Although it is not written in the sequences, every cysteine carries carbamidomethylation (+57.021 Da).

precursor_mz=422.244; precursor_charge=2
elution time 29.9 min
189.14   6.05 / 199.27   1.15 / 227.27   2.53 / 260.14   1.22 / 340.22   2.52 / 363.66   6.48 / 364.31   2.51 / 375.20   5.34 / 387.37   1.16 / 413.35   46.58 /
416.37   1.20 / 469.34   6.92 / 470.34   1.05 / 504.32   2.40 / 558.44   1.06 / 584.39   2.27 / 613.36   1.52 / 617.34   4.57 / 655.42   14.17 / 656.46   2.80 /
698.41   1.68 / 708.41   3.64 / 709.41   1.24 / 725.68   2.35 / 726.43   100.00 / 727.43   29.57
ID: ILIEDAAV
Certainty: very high
Also possible: none found
Chemical formula: C38H66N8O13
Calculated mass: 842.4749 Da
Intensity explained: 91%
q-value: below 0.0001
Source protein: CooT family nickel-binding protein (B2M23_08420, A0A0U3EK72)
Residues: 59-66
Species: Eubacterium limosum
Matched peaks:
189.14 y2
227.27 b2
340.22 b3
375.20 y4
413.35 parent-H2O++
469.34 b4
470.34 b4 13C
504.32 y5
584.39 b5
617.34 y6
655.42 b6
656.46 b6 13C
708.41 b7-H2O
726.43 b7
727.43 b7 13C

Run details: Sample organism: Eubacterium limosum. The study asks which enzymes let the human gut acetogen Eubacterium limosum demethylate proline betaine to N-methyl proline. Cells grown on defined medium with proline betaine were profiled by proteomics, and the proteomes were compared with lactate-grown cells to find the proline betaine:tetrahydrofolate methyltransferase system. Sample conditions: strain: ATCC 8486; material: cells; medium: defined medium with 50 mM proline betaine; treatment: growth substrate proline betaine. The proteins underwent trypsin digestion. Recorded on Orbitrap Fusion. Expect fragment mass errors of up to 0.5 m/z.